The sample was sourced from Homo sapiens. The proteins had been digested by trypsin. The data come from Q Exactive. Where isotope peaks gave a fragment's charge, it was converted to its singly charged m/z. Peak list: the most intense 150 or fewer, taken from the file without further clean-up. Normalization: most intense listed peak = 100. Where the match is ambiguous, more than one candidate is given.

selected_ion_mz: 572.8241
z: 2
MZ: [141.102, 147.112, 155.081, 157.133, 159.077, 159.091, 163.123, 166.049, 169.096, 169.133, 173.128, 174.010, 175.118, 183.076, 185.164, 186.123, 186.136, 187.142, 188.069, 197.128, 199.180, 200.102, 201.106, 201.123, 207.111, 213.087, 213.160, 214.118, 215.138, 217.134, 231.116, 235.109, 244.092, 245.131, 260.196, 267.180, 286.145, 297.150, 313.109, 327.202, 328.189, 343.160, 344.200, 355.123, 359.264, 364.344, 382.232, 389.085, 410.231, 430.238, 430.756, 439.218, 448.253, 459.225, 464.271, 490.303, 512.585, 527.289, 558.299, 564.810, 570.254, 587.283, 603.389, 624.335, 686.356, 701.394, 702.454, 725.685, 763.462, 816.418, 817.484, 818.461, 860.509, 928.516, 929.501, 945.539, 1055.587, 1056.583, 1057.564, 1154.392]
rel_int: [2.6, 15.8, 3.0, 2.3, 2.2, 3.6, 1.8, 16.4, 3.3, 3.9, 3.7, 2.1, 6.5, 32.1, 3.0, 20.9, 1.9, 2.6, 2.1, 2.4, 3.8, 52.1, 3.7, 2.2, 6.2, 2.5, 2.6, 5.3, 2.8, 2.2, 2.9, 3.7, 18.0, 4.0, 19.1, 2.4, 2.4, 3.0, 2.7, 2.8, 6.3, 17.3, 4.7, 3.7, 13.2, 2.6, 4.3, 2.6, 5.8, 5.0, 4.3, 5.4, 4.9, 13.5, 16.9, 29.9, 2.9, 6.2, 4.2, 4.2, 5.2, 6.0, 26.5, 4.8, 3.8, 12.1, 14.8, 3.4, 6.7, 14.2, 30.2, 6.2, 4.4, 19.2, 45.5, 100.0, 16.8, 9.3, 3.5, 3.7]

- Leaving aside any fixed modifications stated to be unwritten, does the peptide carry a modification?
  No reportable modification.

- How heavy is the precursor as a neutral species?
  1143.634 Da, found by subtracting 1.00728 from the m/z and multiplying the difference by 2.

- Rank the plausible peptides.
  AQQDVIMVLK (secure, 99%)

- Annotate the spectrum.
  147.112 (y1), 260.196 (y2), 359.264 (y3), 490.303 (y4), 603.389 (y5), 702.454 (y6), 817.484 (y7), 945.539 (y8), 200.102 (b2), 928.516 (y8-NH3), 464.271 (y8-H2O^2), 1055.587 (y9-H2O), 183.076 (b2-NH3), 185.164 (int. VI-CO), 213.160 (int. VI), 217.134 (int. IM-CO), 231.116 (int. MV), 244.092 (int. QD), 245.131 (int. IM), 343.160 (int. QDV), 344.200 (int. VIM), 459.225 (int. DVIM), 201.106 (b2 iso1), 1056.583 (y9-H2O iso1)

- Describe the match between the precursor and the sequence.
  The calculated m/z equals 572.8234; accordingly, the error equals +1.3 ppm.

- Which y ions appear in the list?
  y1, y2, y3, y4, y5, y6, y7 and y8.

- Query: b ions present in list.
  b2.

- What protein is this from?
  Lipopolysaccharide-responsive and beige-like anchor protein (LRBA, P50851), residues 2504 to 2513.